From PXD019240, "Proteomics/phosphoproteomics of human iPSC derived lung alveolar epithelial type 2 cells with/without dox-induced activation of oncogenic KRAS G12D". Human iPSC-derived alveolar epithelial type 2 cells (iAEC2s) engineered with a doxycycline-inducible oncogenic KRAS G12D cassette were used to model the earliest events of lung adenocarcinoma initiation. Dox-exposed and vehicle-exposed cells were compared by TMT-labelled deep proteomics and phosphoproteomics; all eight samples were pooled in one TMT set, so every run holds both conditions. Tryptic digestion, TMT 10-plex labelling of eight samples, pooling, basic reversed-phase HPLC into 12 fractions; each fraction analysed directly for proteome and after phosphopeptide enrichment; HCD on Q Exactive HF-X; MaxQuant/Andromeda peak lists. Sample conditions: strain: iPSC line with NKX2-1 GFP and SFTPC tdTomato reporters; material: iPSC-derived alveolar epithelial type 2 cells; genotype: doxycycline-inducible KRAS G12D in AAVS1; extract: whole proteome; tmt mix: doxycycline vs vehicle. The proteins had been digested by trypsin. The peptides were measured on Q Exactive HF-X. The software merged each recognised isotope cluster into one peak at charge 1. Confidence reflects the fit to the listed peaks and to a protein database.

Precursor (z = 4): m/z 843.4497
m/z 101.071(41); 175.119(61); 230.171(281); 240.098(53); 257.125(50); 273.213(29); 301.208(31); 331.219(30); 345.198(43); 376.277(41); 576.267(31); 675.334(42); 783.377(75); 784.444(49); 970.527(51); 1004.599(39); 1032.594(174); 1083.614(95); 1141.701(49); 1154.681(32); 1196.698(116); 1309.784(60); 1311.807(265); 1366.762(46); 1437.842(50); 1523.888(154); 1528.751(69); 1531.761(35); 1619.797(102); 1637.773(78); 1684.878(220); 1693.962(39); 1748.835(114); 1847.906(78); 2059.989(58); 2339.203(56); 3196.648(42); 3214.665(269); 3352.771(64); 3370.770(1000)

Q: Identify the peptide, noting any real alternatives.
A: [TMT6plex]-DC[Carbamidomethyl]AVK[TMT6plex]PC[Carbamidomethyl]QSDEVPDGIK[TMT6plex]SASYK[TMT6plex]
Confidence: very strong, 99%

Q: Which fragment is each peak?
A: immonium Q at 101.071, intact tag at 230.171, b1 at 345.198, y1 at 376.277, b3 at 576.267, b4 at 675.334, y5 at 784.444, a5 at 1004.599, b5 at 1032.594, y6 at 1141.701, y8 at 1311.807, y10 at 1523.888, b10 at 1619.797, b11 at 1748.835, b12 at 1847.906, b14 at 2059.989, y17 at 2339.203, parent at 3370.770

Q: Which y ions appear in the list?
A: y1, y5, y6, y8, y10 and y17.